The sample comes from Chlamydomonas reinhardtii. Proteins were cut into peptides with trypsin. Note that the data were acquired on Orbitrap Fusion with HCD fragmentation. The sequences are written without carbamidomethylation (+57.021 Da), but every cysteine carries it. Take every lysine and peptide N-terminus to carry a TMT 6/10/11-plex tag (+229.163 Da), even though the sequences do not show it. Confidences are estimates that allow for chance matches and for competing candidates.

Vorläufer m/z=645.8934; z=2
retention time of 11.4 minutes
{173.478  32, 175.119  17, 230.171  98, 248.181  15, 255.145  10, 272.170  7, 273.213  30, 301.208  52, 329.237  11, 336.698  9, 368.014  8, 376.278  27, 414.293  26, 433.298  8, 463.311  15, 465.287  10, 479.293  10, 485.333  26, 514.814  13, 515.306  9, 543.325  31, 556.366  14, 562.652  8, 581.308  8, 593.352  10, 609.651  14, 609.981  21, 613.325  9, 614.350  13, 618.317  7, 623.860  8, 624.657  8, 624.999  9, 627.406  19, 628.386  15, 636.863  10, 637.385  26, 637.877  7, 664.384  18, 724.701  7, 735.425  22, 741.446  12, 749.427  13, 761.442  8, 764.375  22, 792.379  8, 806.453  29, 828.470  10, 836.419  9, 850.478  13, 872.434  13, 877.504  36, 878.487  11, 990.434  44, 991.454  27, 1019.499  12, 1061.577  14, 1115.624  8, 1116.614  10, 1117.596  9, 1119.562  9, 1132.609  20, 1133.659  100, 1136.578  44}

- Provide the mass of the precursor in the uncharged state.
  It is 1289.772 Da, since (m/z − 1.00728) × 2 gives that value.

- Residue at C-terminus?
  Lysine (K).

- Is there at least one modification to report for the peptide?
  None.

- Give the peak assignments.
  376.278 = y1; 463.311 = y2; 664.384 = y4; 735.425 = y5; 806.453 = y6; 877.504 = y7; 301.208 = b1; 414.293 = b2; 485.333 = b3; 556.366 = b4; 627.406 = b5; 741.446 = b6; 828.470 = b7; 273.213 = a1; 637.385 = p-NH3^2; 230.171 = intact tag

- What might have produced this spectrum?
  #1 ALAAANSSK, probability 99%

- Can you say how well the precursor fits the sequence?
  Theoretical m/z 645.8927; mass error +1.0 ppm.

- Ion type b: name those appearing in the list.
  b1, b2, b3, b4, b5, b6 and b7.

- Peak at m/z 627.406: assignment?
  That's b5 at m/z 627.406, in other words the first 5 residues (ALAAA), charge 1+.